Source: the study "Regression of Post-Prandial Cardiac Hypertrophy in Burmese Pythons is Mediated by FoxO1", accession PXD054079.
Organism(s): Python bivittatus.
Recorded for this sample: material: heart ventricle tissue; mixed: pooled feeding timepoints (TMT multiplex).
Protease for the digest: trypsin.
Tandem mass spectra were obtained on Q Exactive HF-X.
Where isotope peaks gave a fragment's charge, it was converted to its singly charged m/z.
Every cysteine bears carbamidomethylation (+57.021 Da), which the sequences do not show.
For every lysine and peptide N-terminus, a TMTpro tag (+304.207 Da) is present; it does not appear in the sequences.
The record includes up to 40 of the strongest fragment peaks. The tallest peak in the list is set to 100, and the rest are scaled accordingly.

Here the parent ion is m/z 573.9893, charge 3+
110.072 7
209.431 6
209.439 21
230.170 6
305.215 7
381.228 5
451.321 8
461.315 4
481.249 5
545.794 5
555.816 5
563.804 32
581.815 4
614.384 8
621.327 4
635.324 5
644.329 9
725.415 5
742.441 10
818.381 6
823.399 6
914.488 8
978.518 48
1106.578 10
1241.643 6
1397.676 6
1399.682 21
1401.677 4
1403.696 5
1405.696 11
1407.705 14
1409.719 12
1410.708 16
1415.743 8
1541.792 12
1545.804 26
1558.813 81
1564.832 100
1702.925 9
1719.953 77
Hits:
1. RHAHGDQYK 99%
Mass error: -0.1 ppm
Matched intensity: 32%
Bonds covered: 5 of 8
Protein match: Isocitrate dehydrogenase [NADP] (IDH2, A0A9F2R1W4)
Position in protein: 120-128
Protein's organism: Python bivittatus
What each peak is:
* 110.072 = immonium H
* 305.215 = tag ion
* 451.321 = y1
* 461.315 = b1
* 481.249 = b6-17(2+)
* 614.384 = y2
* 635.324 = b8(2+)
* 725.415 = y3-17
* 742.441 = y3
* 914.488 = y5
* 978.518 = b6
* 1106.578 = b7
* 1241.643 = y8-18
* 1719.953 = precursor